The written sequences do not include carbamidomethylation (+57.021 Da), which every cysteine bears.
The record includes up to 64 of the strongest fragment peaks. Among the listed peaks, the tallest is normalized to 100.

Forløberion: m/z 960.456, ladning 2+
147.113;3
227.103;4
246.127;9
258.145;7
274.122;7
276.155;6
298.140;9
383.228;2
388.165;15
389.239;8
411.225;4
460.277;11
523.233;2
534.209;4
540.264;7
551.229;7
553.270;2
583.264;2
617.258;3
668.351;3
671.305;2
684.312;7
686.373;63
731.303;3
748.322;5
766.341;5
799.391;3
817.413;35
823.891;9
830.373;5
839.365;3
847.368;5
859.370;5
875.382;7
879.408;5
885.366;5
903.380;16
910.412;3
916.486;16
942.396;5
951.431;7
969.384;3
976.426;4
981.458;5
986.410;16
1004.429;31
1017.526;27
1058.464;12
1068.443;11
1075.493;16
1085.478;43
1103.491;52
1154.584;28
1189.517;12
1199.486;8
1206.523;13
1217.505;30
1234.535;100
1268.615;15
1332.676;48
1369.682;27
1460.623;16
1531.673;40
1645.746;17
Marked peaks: y1+ = 147.113, int PE = 227.103, a2+ = 246.127, y2-H2O+ = 258.145, b2+ = 274.122, y2+ = 276.155, int PEA = 298.140, b3+ = 388.165, y3+ = 389.239, int PEAL = 411.225, y4+ = 460.277, a4+ = 523.233, b4-NH3+ = 534.209, int PEALE = 540.264, b4+ = 551.229, y6-H2O+ = 668.351, y6+ = 686.373, b13++ = 766.341, y7-H2O+ = 799.391, y7+ = 817.413, y14++ = 823.891, a7+ = 875.382, b7-H2O+ = 885.366, b7+ = 903.380, y8+ = 916.486, a8+ = 976.426, b8-H2O+ = 986.410, b8+ = 1004.429, y9+ = 1017.526, a9+ = 1075.493, b9-H2O+ = 1085.478, b9+ = 1103.491, y10+ = 1154.584, b10-NH3+ = 1217.505, b10+ = 1234.535, y11+ = 1268.615, y12+ = 1369.682, b12+ = 1460.623, b13+ = 1531.673
Proposed peptide: CLNYTNHTVMPEALEK
Chance of being right: 99%
Competing matches: -
Elemental formula: C82H130N22O27S2; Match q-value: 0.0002; Source protein: Alpha-1,4 glucan phosphorylase (PPAR00522_LOCUS10682, A0A7S0V133); Position in protein: 404-419

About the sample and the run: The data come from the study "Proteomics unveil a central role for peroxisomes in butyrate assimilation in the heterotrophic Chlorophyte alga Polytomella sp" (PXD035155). This one is from Polytomella sp. SAG 198.80. Enzyme: trypsin. The instrument in this experiment was Q Exactive HF.